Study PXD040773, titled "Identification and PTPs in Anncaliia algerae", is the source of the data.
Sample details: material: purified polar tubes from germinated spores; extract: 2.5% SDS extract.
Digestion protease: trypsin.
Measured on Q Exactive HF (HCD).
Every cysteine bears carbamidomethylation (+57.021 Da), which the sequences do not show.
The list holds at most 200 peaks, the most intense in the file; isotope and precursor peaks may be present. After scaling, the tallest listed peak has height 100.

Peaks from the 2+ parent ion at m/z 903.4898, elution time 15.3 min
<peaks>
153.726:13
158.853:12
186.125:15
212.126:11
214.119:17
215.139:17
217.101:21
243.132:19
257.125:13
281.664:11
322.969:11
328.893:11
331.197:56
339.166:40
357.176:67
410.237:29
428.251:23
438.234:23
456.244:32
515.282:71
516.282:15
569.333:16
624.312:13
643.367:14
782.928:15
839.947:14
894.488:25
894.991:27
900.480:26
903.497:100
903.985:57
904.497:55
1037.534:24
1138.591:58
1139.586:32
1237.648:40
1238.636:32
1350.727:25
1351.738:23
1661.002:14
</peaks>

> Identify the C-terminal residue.
Lysine, K.

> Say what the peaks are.
y3 +PSK	331.20
y5 +PS	515.28
y6 +K	643.37
y8 +EQ	900.48
y9 +H	1037.53
y10 +T	1138.59
y11 +V	1237.65
y12 +L	1350.73
b2 +EL	243.13
b3 +N	357.18
b4 +V	456.24
b5 +L	569.33
b3-H2O	339.17
b4-H2O	438.23
a2	215.14
a4	428.25
parent-H2O(2+)	894.49
NV-CO internal	186.13
NV internal	214.12
KPSP internal	410.24
y5 13C	516.28
parent-H2O(2+) 13C	894.99
y10 13C	1139.59
y12 13C	1351.74

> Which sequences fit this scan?
- ELNVLVTHEQKPSPSK (very high, 99%)

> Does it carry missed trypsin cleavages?
Missed sites: 0.

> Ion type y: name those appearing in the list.
y3, y5, y6, y8, y9, y10, y11 and y12.